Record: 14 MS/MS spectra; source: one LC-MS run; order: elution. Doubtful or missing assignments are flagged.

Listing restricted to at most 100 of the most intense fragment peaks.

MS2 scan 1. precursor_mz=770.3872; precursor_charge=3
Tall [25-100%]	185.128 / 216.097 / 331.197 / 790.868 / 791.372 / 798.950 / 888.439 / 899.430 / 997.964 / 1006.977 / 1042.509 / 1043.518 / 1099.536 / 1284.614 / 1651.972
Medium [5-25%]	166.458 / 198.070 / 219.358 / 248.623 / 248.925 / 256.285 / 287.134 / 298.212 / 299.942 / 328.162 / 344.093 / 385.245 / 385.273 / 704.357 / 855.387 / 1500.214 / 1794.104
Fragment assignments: 704.36 is y6 | 888.44 is y8 +PS | 1042.51 is y10 +PG | 1099.54 is y11 +G | 1284.61 is y13 +GQ | 185.13 is b2 +LA | 298.21 is b3 +L | 385.25 is b4 +S | 790.87 is y16-NH3++ | 997.96 is y20-NH3++ | 216.10 is SQ internal | 287.13 is SQA internal | 328.16 is QAQ internal | 791.37 is y16-NH3++ isotope | 1043.52 is y10 isotope
Rank 1: LALSQAQQNAGQGPGPSGKNEEK (90%)
Intensity explained: 57%
Protein's organism: Sparus aurata

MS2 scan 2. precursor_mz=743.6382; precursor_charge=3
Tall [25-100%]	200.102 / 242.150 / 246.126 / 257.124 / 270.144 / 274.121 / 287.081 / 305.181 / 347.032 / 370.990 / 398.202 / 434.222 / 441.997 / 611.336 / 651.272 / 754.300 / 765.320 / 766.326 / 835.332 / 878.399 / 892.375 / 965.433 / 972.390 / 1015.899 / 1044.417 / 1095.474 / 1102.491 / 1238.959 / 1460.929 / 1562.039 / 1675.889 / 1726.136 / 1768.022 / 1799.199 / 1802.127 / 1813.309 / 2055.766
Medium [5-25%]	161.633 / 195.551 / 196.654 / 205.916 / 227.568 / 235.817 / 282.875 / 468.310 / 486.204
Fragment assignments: 305.18 is y3 +TGK | 434.22 is y4 +E | 651.27 is y6 +GC[+57.0215] | 765.32 is y7 +N | 878.40 is y8 +L | 965.43 is y9 +S | 1102.49 is y10 +H | 835.33 is y14++ | 200.10 is b3 +AAG
Rank 1: AAGSC[+57.0215]LYDEC[+57.0215]HSLNGC[+57.0215]ETGK (90%)
Intensity explained: 28%
Protein's organism: Sparus aurata

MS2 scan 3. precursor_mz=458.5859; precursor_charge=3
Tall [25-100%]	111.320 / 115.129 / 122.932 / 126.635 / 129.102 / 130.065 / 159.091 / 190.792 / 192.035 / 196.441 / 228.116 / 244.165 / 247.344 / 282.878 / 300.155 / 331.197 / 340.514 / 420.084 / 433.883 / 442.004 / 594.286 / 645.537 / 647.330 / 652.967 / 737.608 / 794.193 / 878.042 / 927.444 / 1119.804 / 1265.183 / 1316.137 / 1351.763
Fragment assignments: 244.17 is y2 +PK | 331.20 is y3 +S | 647.33 is y6 +STQ | 129.10 is y1-H2O | 159.09 is imm W
Rank 1: KLGELWSTQSPK (90%)
Intensity explained: 21%
Protein's organism: Sparus aurata

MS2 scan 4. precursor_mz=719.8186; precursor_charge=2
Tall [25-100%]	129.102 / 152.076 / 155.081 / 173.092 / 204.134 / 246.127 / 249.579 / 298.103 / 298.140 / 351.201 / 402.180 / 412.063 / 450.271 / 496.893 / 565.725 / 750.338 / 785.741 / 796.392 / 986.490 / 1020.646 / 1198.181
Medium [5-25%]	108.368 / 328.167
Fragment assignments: 204.13 is y2 +GK | 351.20 is y3 +F | 450.27 is y4 +V | 129.10 is y1-H2O | 298.10 is b3-H2O | 173.09 is a2
Rank 1: EADSDGGEEVVFGK (60%)

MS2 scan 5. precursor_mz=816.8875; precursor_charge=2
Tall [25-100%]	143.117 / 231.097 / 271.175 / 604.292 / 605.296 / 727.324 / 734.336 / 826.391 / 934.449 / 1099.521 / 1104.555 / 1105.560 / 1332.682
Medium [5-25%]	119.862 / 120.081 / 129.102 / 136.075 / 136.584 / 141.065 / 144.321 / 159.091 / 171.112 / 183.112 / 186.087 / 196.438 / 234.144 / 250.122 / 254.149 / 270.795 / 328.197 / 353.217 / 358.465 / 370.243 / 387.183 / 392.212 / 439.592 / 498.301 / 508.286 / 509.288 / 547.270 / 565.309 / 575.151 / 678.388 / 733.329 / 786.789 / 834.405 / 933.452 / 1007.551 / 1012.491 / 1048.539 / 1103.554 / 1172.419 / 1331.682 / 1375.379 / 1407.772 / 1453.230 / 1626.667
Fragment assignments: 392.21 is y4 | 727.32 is y7 +GYD | 826.39 is y8 +V | 1012.49 is y10 +SV | 1099.52 is y11 +S | 171.11 is b2 +IG | 387.18 is b4 +TD | 129.10 is y1-H2O | 254.15 is b3-H2O | 143.12 is a2 | 120.08 is imm F | 136.08 is imm Y
Rank 1: IGTDFSSVVGYDGSTK (90%)
Intensity explained: 22%
Protein's organism: Sparus aurata

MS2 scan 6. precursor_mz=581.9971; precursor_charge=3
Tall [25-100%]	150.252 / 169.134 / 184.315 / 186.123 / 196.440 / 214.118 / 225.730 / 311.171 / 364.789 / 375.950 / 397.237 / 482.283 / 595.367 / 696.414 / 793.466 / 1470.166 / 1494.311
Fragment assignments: 696.41 is y6 | 793.47 is y7 +P | 397.24 is y7++
Rank 1: LSKDPEAPIPHALSLR (60%)

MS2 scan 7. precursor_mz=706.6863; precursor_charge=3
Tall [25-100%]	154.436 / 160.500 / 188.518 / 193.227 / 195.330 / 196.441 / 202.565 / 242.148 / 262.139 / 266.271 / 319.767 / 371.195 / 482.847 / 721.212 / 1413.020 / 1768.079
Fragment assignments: 262.14 is y2 +DK | 242.15 is b2 +IQ | 371.20 is b3 +E
Rank 1: IQELTDEEAEKLQSELDK (60%)

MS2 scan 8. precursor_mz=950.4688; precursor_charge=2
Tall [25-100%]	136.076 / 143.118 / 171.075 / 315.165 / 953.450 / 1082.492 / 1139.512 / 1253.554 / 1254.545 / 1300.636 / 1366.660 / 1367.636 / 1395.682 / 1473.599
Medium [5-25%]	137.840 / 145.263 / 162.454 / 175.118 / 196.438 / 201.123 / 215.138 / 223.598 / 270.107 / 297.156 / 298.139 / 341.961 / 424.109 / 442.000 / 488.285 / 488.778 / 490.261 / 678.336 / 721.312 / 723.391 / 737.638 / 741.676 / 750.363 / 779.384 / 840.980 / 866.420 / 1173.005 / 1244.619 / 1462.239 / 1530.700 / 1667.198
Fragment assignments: 175.12 is y1 +R | 490.26 is y4 +SID | 678.34 is y6 +ST | 779.38 is y7 +T | 866.42 is y8 +S | 953.45 is y9 +S | 1082.49 is y10 +E | 1139.51 is y11 +G | 1253.55 is y12 +N | 143.12 is a2 | 136.08 is imm Y
Rank 1: GLLSYLNGESSTSTSIDR (99%)
Intensity explained: 30%
Protein's organism: Sparus aurata

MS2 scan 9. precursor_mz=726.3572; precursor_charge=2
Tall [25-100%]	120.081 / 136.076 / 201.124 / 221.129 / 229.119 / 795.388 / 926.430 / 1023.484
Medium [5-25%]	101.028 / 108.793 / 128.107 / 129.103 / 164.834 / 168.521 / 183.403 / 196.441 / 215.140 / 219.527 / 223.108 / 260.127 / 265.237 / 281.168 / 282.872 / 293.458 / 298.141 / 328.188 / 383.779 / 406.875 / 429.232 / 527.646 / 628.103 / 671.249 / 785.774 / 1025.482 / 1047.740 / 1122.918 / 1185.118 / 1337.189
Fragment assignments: 795.39 is y6 | 1023.48 is y8 +DL | 429.23 is b3 +KNW | 136.08 is imm Y
Rank 1: KNWDLYPSC[+57.0215]LR (60%)

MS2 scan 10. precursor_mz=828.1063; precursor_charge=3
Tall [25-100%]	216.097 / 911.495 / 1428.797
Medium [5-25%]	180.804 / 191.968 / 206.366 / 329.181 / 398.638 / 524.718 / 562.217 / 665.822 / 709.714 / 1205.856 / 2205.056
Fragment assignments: 911.50 is y8 | 216.10 is b2 +SQ | 329.18 is b3 +I
Rank 1: SQIITPSSLSTIDLDPPAVEDRK (60%)

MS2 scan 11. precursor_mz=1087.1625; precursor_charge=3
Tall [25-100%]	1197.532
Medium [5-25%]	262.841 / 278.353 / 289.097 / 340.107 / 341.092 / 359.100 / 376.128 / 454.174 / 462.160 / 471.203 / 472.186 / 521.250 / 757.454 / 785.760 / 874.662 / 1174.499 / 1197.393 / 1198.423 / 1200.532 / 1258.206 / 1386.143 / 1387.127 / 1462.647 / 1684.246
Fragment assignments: 521.25 is y4 | 1197.53 is y10 | 1386.14 is y24++ | 289.10 is b2 +QC[+57.0215] | 376.13 is b3 +S | 359.10 is b3-NH3 | 471.20 is b4-H2O | 472.19 is b4-NH3
Rank 1: QC[+57.0215]SIITSVTFQSC[+57.0215]HAQVDPGPYFDSC[+57.0215]VR (60%)

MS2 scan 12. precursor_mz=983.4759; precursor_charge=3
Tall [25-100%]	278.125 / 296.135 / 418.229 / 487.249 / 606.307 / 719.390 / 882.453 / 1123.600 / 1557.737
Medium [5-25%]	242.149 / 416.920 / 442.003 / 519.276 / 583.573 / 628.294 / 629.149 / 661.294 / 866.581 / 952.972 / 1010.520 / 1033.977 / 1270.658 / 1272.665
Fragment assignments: 418.23 is y4 | 519.28 is y5 +T | 606.31 is y6 +S | 719.39 is y7 +I | 882.45 is y8 +Y | 1010.52 is y9 +Q | 1123.60 is y10 +L | 1270.66 is y11 +F | 487.25 is b5 | 1033.98 is b19++ | 242.15 is LQ internal | 628.29 is PLDSQS internal
Rank 1: SKDGVPLDSQSEGTNYFLQYISTPSSK (90%)
Intensity explained: 66%
Protein's organism: Sparus aurata

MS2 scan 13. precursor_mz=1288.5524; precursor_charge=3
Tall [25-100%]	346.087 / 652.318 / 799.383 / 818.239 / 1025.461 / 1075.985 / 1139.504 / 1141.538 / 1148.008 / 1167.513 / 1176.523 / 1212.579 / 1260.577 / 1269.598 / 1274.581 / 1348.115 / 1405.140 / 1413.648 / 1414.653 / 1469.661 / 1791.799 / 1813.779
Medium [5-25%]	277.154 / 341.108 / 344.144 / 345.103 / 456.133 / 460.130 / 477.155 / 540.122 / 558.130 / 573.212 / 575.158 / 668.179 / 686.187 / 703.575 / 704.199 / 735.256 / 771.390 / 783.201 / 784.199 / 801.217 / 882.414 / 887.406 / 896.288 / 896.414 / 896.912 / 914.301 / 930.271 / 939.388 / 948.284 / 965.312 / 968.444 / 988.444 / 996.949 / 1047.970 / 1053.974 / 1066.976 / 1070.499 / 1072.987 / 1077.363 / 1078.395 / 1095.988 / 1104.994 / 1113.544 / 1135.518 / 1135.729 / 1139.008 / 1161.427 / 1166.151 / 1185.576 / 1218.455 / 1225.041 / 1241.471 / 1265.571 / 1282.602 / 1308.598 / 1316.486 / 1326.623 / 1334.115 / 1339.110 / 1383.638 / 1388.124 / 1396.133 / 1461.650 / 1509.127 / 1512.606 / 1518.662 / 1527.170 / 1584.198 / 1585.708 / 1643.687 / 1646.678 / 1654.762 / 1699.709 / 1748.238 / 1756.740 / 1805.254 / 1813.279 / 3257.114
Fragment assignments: 1316.49 is y11 | 1512.61 is y13 +PV | 652.32 is b6 | 799.38 is b7 +F | 1070.50 is b10 +PSS | 1141.54 is b11 +A | 1212.58 is b12 +A | 1269.60 is b13 +G | 1326.62 is b14 +G | 1413.65 is b15 +S | 1654.76 is b18 +GPS | 1791.80 is b19 +H | 896.41 is b19++ | 968.44 is b21++ +GS | 996.95 is b22++ +G | 1025.46 is b23++ +G | 1075.99 is b24++ +T | 1148.01 is b26++ +GS | 1176.52 is b27++ +G | 1225.04 is b28++ +P | 1274.58 is b29++ +V | 1348.12 is b30++ +F | 1405.14 is b31++ +N | 1469.66 is b32++ +E | 1527.17 is b33++ +D | 1584.20 is b34++ +N | 1756.74 is b37++ +DDD | 1813.28 is b38++ +L | 1308.60 is b14-H2O | 887.41 is b19-H2O++ | 988.44 is b22-NH3++ | 1066.98 is b24-H2O++ | 1095.99 is b25-NH3++ | 1139.01 is b26-H2O++ | 1139.50 is b26-NH3++ | 1167.51 is b27-H2O++ | 1265.57 is b29-H2O++ | 1339.11 is b30-H2O++ | 1396.13 is b31-H2O++ | 1518.66 is b33-NH3++ | 1748.24 is b37-NH3++ | 771.39 is a7 | 1113.54 is a11 | 277.15 is LY internal | 344.14 is DDL internal | 345.10 is DND internal | 346.09 is DDD internal | 460.13 is DNDD internal | 896.91 is b19++ isotope | 1414.65 is b15 isotope | 1813.78 is b38++ isotope
Rank 1: GFGSFRFPSSAAGGSGPSHGSGGTGSGPVFNEDNDDDLYG (99%)
Intensity explained: 66%
Protein's organism: Sparus aurata

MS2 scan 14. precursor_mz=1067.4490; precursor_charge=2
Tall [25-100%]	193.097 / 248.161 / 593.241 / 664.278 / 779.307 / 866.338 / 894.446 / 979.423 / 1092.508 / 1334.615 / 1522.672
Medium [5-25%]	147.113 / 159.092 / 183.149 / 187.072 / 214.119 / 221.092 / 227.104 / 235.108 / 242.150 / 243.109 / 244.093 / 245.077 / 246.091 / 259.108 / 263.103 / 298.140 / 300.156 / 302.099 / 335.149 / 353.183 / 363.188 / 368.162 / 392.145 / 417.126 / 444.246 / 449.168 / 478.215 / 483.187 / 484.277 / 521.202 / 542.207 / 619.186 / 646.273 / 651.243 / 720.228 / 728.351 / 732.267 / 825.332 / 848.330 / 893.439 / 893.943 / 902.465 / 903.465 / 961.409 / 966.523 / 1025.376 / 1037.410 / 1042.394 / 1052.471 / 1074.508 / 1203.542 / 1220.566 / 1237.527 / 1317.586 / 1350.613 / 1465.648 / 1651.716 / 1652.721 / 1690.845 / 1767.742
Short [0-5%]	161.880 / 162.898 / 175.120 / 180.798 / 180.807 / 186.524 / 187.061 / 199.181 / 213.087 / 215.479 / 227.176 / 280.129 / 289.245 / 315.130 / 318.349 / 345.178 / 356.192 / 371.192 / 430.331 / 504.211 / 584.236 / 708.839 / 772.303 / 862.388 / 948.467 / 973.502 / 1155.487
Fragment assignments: 147.11 is y1 +K | 248.16 is y2 +T | 363.19 is y3 +D | 478.22 is y4 +D | 593.24 is y5 +D | 664.28 is y6 +A | 779.31 is y7 +D | 866.34 is y8 +S | 979.42 is y9 +L | 1092.51 is y10 +I | 1220.57 is y11 +Q | 1334.62 is y12 +N | 1465.65 is y13 +M | 1522.67 is y14 +G | 1651.72 is y15 +E | 221.09 is b2 +GY | 368.16 is b3 +F | 483.19 is b4 +D | 1042.39 is b9 | 1155.49 is b10 +I | 345.18 is y3-H2O | 646.27 is y6-H2O | 848.33 is y8-H2O | 961.41 is y9-H2O | 1203.54 is y11-NH3 | 1317.59 is y12-NH3 | 651.24 is b6-H2O | 1025.38 is b9-NH3 | 193.10 is a2 | 187.07 is EG internal | 199.18 is IL-CO internal | 227.18 is IL internal | 235.11 is FD-CO internal | 242.15 is QI internal | 243.11 is NQ internal | 245.08 is DE internal | 246.09 is MN internal | 263.10 is FD internal | 302.10 is DEG internal | 356.19 is NQI internal | 392.15 is FDE internal | 417.13 is DADD internal | 449.17 is FDEG internal | 1652.72 is y15 isotope
Rank 1: GYFDEGMNQILSDADDDTK (99%)
Intensity explained: 67%
Protein's organism: Sparus aurata

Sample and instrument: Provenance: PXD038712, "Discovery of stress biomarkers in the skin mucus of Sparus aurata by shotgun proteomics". Taxon: Sparus aurata. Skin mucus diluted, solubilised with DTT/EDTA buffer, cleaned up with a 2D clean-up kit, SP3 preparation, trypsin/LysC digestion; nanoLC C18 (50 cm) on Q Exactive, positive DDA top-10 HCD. Sample conditions: material: skin mucus; treatment: hypoxia. Digested with trypsin. The mass spectrometer used for acquisition was Q Exactive.